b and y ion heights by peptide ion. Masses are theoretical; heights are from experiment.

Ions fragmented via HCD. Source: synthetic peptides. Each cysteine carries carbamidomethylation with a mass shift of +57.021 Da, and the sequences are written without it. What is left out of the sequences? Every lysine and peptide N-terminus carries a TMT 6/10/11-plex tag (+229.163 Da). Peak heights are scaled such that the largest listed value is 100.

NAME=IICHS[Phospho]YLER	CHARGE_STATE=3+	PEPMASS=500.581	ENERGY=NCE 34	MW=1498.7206
#mz	Relative intensity	label
175.119	100	y1
616.369	99	b3
456.338	97	b2
343.254	64	b1
580.309	58	y4
417.246	28	y3
377.218	27	b4++
442.687	21	y6++
304.162	20	y2
460.717	11	b5++
747.307	6	y5

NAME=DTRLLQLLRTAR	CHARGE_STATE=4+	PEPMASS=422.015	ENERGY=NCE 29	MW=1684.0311
#mz	Relative intensity	label
447.621	100	y11+++
345.197	33	b1
542.353	4	y9++
478.790	3	b6++
485.811	3	y8++
347.204	2	y3
429.269	2	y7++
535.332	2	b7++
175.119	1	y1
301.677	1	b3++

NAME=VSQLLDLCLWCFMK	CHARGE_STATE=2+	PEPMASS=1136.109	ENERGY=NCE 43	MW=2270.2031
#mz	Relative intensity	label
544.329	100	b3
885.524	91	b6
376.276	73	y1
329.239	63	b1
657.413	55	b4
416.271	52	b2
814.415	28	y4
507.316	25	y2
770.497	24	b5
654.385	19	y3
1158.639	18	b8
998.608	17	b7
1000.495	12	y5
1113.579	5	y6
1271.723	4	b9
1273.609	4	y7

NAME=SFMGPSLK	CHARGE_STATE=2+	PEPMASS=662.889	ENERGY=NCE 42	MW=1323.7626
#mz	Relative intensity	label
317.202	100	b1
464.271	79	b2
376.276	77	y1
730.466	41	y5
595.311	39	b3
652.333	32	b4
673.445	32	y4
489.360	22	y2
861.507	14	y6
836.417	13	b6
576.392	8	y3
1008.575	7	y7
949.501	4	b7
749.385	3	b5
337.226	2	y4++

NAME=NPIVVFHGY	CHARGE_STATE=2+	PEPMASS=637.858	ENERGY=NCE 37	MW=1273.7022
#mz	Relative intensity	label
653.418	100	b4
752.487	98	b5
554.350	47	b3
899.555	43	b6
344.213	35	b1
376.162	29	y3
441.266	7	b2
523.230	5	y4
547.321	4	b8++
518.811	3	b7++
182.081	2	y1
239.103	2	y2
622.298	2	y5
931.504	2	y8